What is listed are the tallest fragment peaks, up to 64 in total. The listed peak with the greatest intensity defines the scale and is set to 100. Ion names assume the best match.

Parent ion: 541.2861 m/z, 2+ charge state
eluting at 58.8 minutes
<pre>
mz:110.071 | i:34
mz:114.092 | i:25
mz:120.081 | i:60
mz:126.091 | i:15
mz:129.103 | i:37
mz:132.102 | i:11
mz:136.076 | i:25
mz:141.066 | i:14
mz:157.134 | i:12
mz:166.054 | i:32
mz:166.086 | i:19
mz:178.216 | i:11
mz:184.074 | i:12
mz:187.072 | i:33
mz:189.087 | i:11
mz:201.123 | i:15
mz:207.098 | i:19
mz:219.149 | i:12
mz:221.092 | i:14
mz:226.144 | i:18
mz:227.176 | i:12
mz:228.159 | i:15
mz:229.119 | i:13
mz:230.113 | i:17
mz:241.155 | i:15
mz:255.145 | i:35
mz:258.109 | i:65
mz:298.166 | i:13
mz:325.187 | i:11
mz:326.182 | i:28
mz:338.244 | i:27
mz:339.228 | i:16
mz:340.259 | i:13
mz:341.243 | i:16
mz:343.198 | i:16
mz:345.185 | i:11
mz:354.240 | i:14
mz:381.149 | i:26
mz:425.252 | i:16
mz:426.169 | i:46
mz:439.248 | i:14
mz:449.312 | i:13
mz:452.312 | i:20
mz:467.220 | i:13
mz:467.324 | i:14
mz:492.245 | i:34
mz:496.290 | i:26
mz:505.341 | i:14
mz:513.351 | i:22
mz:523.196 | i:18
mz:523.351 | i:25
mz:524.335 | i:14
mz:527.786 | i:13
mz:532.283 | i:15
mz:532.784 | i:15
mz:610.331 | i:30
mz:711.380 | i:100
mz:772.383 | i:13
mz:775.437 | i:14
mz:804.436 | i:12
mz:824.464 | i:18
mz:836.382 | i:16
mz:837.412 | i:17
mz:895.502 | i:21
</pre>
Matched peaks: y_2 +HV at 255.145, y_3 +A at 326.182, y_4 +V at 425.252, y_5 +A at 496.290, y_6 +N at 610.331, y_7 +T at 711.380, y_8 +L at 824.464, y_9 +A at 895.502, b_2 +AD at 187.072, b_3 +A at 258.109, y_9-H2O++ at 439.248, a_3 at 230.113, prec-H2O++ at 532.283, immonium H at 110.071, prec-H2O++ isotope at 532.784
Candidate sequences:
  ADALTNAVAHV [almost certain, 99%]
PTMs: none; Elemental formula: C46H76N14O16; Calculated mass: 1080.5564 Da; Error: +1.2 ppm; Intensity explained: 34%; Backbone bonds with an ion: 8 of 10; Organism: Homo sapiens; Order not fixed by the main ion series: A1-D2, H10-V11

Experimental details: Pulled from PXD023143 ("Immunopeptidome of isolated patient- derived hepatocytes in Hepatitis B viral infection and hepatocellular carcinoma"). The sample derives from Homo sapiens. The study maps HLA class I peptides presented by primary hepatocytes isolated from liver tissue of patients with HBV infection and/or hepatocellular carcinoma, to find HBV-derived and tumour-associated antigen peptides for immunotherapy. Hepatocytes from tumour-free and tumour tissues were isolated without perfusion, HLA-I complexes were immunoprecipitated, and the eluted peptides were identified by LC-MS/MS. Recorded for this sample: extract: HLA-I bound peptides (immunoprecipitation). The experiment did not involve protease digestion of the sample. MS2 spectra: HCD, acquired on Orbitrap Fusion Lumos.